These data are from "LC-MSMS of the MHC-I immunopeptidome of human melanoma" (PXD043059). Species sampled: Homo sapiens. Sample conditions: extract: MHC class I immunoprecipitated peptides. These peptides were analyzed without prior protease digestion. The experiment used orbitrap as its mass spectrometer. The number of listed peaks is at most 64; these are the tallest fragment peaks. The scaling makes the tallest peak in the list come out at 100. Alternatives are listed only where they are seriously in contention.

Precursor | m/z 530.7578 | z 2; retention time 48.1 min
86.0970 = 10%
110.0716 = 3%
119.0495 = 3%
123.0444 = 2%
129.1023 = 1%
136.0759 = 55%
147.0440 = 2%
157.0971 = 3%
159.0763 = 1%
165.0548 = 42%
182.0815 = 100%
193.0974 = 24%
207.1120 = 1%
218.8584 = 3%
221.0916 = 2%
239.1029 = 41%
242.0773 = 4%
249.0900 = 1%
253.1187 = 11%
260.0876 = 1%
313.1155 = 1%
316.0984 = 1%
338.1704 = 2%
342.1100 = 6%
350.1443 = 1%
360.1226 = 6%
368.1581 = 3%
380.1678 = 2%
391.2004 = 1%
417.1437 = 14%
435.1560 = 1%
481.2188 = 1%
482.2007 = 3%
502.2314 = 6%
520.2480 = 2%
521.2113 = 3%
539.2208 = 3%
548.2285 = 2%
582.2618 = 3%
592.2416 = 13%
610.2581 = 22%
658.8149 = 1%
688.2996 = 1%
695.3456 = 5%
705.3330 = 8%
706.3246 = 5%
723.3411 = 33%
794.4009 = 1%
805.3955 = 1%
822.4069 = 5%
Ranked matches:
* ETHNGALVGY (confidence 99%)
Modifications: none; Calculated mass: 1059.4985 Da; Mass error: +2.4 ppm; Matched intensity: 68%; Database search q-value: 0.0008; Source protein: Receptor-type tyrosine-protein phosphatase S (PTPRS, Q13332); Protein positions: 645-654; Precursor neutral mass: 1059.501 Da; Order not fixed by the main ion series: E1-H3
Peak labels: 182.08 [y1]; 136.08 [imm(Y)]; 239.10 [y2]; 723.34 [b7]; 610.26 [b6]; 592.24 [b6-H2O]; 86.10 [imm(L/I)]; 705.33 [b7-H2O]; 695.35 [a7]; 822.41 [b8]; 521.21 [b5-H2O]; 110.07 [imm(H)]; 539.22 [b5]; 157.10 [VG internal]; 482.20 [b4]; 582.26 [a6]; 368.16 [b3]; 221.09 [y2-H2O]; 338.17 [y3]; 380.17 [HNGA internal]; 350.14 [b3-H2O]; 129.10 [VG-CO internal]